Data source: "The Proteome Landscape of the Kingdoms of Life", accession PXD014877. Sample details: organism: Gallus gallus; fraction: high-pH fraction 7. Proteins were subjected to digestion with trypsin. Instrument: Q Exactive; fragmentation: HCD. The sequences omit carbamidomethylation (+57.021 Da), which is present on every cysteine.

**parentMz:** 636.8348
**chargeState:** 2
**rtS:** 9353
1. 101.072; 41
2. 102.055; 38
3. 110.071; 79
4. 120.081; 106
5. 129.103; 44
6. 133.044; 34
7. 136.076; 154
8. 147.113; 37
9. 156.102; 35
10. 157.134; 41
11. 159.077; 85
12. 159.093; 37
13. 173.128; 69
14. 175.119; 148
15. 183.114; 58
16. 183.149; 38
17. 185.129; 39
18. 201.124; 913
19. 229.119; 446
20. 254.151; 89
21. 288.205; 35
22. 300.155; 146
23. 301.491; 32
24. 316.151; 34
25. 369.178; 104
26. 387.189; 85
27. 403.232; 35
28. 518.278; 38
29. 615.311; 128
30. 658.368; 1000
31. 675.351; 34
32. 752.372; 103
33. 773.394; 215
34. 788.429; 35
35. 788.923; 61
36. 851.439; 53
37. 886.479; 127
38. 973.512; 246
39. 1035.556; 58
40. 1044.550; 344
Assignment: DIASLDPSWLR
Confidence: confident, 99%
Modified residues: none; Theoretical neutral mass: 1271.6510 Da; Bonds covered: 7 of 10; Precursor neutral mass: 1271.655 Da; Order not fixed by the main ion series: D1-I2, P7-W9
Interpreted peaks: 658.37 is y5, 201.12 is a2, 229.12 is b2, 1044.55 is y9, 973.51 is y8, 773.39 is y6, 175.12 is y1, 300.16 is b3, 886.48 is y7, 369.18 is b4-H2O, 387.19 is b4, 159.08 is internal AS, 157.13 is internal IA-CO, 185.13 is internal IA, 159.09 is W immonium, 288.21 is y2, 316.15 is internal SLD